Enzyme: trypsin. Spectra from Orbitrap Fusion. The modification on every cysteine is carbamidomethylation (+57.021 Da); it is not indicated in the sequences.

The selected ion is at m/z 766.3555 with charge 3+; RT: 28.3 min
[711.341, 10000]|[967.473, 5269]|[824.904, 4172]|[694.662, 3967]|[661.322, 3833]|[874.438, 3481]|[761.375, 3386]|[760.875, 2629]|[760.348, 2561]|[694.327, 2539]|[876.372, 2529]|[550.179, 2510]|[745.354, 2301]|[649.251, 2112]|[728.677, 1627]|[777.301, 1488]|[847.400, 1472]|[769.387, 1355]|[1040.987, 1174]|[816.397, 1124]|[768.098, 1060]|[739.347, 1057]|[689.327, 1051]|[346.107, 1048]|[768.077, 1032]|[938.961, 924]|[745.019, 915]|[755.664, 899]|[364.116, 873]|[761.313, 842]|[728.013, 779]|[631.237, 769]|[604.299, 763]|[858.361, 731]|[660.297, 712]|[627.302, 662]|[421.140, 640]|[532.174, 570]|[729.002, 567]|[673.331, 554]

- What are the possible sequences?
  DTM(ox)GEVQVPADKYWGAQTER (high, 99%)

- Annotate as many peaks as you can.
  m/z 346.107: b3-H2O
m/z 364.116: b3
m/z 421.140: b4
m/z 532.174: b5-H2O
m/z 550.179: b5
m/z 604.299: y5
m/z 627.302: y10^2+
m/z 631.237: b6-H2O
m/z 649.251: b6
m/z 661.322: y6
m/z 694.327: y18^3+
m/z 694.662: y18^3+ isotope
m/z 711.341: y12^2+
m/z 728.013: y19^3+
m/z 745.019: prec-CH4SO^3+
m/z 745.354: prec-CH4SO^3+ isotope
m/z 760.348: prec-H2O^3+
m/z 760.875: y13^2+
m/z 761.375: y13^2+ isotope
m/z 777.301: b7
m/z 816.397: y14-NH3^2+
m/z 824.904: y14^2+
m/z 847.400: y7
m/z 858.361: b8-H2O
m/z 874.438: y15^2+
m/z 876.372: b8
m/z 938.961: y16^2+
m/z 967.473: y17^2+
m/z 1040.987: y18^2+